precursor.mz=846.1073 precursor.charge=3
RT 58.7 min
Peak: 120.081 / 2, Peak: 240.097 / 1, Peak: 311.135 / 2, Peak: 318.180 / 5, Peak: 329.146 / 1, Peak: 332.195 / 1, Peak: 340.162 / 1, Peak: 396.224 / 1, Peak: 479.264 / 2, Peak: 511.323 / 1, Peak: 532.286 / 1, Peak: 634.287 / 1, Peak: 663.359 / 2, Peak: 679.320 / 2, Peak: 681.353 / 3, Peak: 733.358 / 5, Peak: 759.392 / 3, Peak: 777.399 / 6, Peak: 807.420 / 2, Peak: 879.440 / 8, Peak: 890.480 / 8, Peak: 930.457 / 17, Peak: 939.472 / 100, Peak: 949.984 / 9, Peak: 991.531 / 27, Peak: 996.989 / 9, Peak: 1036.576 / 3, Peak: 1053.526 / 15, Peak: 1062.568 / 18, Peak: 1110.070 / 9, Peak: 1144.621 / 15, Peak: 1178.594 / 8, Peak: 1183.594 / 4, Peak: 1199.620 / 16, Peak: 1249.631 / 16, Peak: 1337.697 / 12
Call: GLFIIDPQGFVQHATINNLGFGR plus a sodium ion in place of a proton (+21.982 Da), site not determined
Estimated probability: 90%
Runners-up: -
Observed mass: 2535.300 Da
Interpreted peaks: imm(F) = 120.081 | b3 = 318.180 | y5-NH3 = 532.286 | y6 = 663.359 | b6 = 681.353 | y7 = 777.399 | y15-NH3++ = 807.420 | y8 = 890.480 | y9 = 991.531 | y18++ = 996.989 | y19++ = 1053.526 | y10 = 1062.568 | y20++ = 1110.070 | y21++ = 1183.594 | y11 = 1199.620 | b12 = 1337.697

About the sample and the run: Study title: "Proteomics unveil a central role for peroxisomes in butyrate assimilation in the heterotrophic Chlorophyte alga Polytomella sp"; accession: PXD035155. Sample origin: Polytomella sp. SAG 198.80. Sample details: strain: SAG 198.80; material: cells; medium: HAP medium with acetate (1 gC/L); time: exponential growth phase. Digestion was done with trypsin. The spectra were recorded on Q Exactive HF.